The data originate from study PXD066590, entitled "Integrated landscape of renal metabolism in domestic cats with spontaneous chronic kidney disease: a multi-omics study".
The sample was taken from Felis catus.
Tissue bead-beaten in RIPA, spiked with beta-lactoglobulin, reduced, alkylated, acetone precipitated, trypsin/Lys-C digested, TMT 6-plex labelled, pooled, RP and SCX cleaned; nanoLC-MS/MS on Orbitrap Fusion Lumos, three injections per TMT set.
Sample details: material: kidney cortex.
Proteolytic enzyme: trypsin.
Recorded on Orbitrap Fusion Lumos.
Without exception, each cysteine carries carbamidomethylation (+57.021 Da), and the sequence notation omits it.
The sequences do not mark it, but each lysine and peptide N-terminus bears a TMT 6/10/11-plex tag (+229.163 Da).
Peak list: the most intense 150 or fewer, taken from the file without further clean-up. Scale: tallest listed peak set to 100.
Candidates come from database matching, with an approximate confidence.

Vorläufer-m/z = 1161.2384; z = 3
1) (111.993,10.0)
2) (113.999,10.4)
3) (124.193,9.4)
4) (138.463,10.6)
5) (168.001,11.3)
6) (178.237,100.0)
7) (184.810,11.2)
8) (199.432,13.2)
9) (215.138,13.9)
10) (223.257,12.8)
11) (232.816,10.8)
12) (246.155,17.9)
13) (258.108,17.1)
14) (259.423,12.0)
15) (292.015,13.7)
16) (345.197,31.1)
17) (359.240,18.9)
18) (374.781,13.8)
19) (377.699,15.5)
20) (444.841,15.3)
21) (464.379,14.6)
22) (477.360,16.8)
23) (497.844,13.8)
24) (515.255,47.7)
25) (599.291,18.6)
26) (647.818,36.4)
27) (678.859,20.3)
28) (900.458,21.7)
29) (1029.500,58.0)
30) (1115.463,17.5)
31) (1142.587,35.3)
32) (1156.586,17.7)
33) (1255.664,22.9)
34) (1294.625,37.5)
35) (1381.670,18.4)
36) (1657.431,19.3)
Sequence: DPQTTQELLTTLQDASESPGENCQHLLAR
ID confidence: 0.90
Mods: only the fixed ones
Formula: C142[13C]4H238N41[15N]O54S
Precursor mass error: -1.7 ppm
Backbone bonds with an ion: 10 of 28
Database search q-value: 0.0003
From protein: Tetratricopeptide repeat protein 38 (TTC38, A0ABI8A2Z4)
Location: 319-347
Protein's organism: Felis catus
Precursor neutral mass: 3480.693 Da
Stretches of unproven order: P2-Q6, T10-E17, G20-L26, A28-R29
Annotation:
1029.50 → b7
1294.63 → y11
647.82 → y11++
1142.59 → b8
345.20 → b1
1255.66 → b9
900.46 → b6
359.24 → y3
599.29 → y10++
1381.67 → y12
246.16 → y2
258.11 → internal QE
215.14 → internal LT